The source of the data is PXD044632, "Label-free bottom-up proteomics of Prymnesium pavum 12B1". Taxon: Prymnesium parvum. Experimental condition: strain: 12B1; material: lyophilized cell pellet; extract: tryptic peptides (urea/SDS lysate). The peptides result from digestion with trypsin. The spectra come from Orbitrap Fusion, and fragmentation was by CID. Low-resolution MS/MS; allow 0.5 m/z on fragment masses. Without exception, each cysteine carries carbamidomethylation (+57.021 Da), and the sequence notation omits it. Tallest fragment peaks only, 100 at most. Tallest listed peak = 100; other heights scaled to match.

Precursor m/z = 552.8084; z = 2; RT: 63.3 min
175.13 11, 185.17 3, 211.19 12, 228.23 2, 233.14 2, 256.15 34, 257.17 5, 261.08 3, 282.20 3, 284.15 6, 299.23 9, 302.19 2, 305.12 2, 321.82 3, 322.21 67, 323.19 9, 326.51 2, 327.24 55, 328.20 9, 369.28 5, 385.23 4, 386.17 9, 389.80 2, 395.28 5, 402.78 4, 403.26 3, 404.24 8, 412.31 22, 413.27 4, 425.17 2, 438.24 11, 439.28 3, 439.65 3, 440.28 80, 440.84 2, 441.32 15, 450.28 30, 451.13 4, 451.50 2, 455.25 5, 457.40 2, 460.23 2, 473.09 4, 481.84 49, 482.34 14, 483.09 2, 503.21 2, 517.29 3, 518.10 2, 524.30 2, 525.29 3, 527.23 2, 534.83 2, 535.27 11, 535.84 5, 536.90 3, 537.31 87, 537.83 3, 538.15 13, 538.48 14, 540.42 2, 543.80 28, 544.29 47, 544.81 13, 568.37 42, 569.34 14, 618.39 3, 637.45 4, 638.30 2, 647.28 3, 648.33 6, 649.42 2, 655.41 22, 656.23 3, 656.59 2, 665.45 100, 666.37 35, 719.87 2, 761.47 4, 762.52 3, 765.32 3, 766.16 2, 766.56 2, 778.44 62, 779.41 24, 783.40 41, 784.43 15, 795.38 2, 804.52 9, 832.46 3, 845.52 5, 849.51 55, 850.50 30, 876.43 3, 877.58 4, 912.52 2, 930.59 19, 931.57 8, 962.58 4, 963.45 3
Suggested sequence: AAIALQSQFR, probability 0.99
Theoretical neutral mass: 1103.6087 Da
Explained intensity: 75%
Cleavages seen: 8 of 9
Source protein: PH domain-containing protein (AB1Y20_016544, A0AB34IDU8)
Protein positions: 304-313
Protein's organism: Prymnesium parvum
Fragment ions: {"175.13": "y1", "322.21": "y2", "450.28": "y3", "537.31": "y4", "665.45": "y5", "778.44": "y6", "849.51": "y7", "962.58": "y8", "481.84": "y8^2", "256.15": "b3", "327.24": "b4", "440.28": "b5", "568.37": "b6", "655.41": "b7", "783.40": "b8", "930.59": "b9", "648.33": "y5-17", "832.46": "y7-17", "637.45": "b7-18", "912.52": "b9-18", "228.23": "a3", "299.23": "a4", "412.31": "a5", "540.42": "a6", "544.29": "precursor-18^2", "451.13": "y3 13C", "569.34": "b6 13C", "649.42": "y5-17 13C", "656.23": "b7 13C", "666.37": "y5 13C", "779.41": "y6 13C", "784.43": "b8 13C", "850.50": "y7 13C", "931.57": "b9 13C", "963.45": "y8 13C"}